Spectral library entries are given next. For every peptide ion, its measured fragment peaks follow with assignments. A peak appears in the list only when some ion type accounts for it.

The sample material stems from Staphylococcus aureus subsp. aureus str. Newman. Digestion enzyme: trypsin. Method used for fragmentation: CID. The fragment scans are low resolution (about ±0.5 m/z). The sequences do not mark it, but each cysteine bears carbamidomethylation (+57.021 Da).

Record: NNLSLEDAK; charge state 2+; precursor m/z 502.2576
212.1;8 [b2-NH3+] 218.2;4 [y2+] 229.1;22 [b2+] 325.2;5 [b3-NH3+]
333.2;6 [y3+] 342.2;33 [b3+] 412.2;8 [b4-NH3+] 429.3;7 [b4+]
445.4;11 [y8++] 462.2;15 [y4+] 493.6;100 [precursor-H2O++] 525.3;3 [b5-NH3+]
575.3;20 [y5+] 576.4;5 [y5+ M+1] 662.4;72 [y6+] 663.4;20 [y6+ M+1]
671.5;5 [b6+] 769.4;3 [b7-NH3+] 775.4;41 [y7+] 776.5;14 [y7+ M+1]
786.5;8 [b7+] 857.6;5 [b8+]
Probability correct: 99%

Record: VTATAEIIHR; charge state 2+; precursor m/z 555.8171
173.2;4 [a2+] 175.1;6 [y1+] 183.1;5 [b2-H2O+] 201.2;6 [b2+]
254.2;6 [b3-H2O+] 312.3;15 [y2+] 355.3;5 [b4-H2O+] 373.2;5 [b4+]
408.3;3 [y3-NH3+] 420.4;13 [y7++] 425.2;21 [y3+] 444.3;5 [b5+]
447.0;13 [y8-H2O++] 455.7;44 [y8++] 497.5;9 [y9-H2O++] 506.3;29 [y9++]
546.9;100 [precursor-H2O++] 667.5;41 [y5+] 686.6;3 [b7+] 738.5;35 [y6+]
739.5;8 [y6+ M+1] 781.4;4 [b8-H2O+] 799.5;3 [b8+] 839.5;18 [y7+]
840.6;6 [y7+ M+1] 892.6;4 [y8-H2O+] 910.6;33 [y8+] 911.6;9 [y8+ M+1]
936.7;10 [b9+] 937.6;6 [b9+ M+1] 1011.8;3 [y9+]
Probability correct: 99%

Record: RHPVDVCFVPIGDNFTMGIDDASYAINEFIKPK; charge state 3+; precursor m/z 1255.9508
605.4;18 [b5+] 875.7;12 [y7+] 928.4;16 [b16++] 956.8;10 [y17++]
988.9;13 [y8+] 993.8;13 [b17++ or b8-H2O+] 1011.6;16 [b8+] 1022.4;19 [b18++]
1059.9;14 [y9+] 1078.9;37 [b19++] 1082.8;14 [a9+] 1110.8;100 [b9+]
1111.7;51 [b9+ M+1] 1137.8;15 [y20++] 1222.9;11 [y10+] 1223.9;20 [y22++]
1229.4;12 [b22++] 1309.8;15 [y11+] 1311.0;12 [y11+ M+1] 1381.1;19 [y12+ or b25-H2O++]
1390.1;14 [b25++] 1492.9;20 [b13+] 1496.0;17 [y13+] 1497.0;16 [y13+ M+1]
1503.5;11 [b27++] 1611.1;33 [y14+] 1612.0;26 [y14+ M+1] 1762.2;17 [b31++]
1781.1;22 [y16+] 1782.1;12 [y16+ M+1]
Probability correct: 99%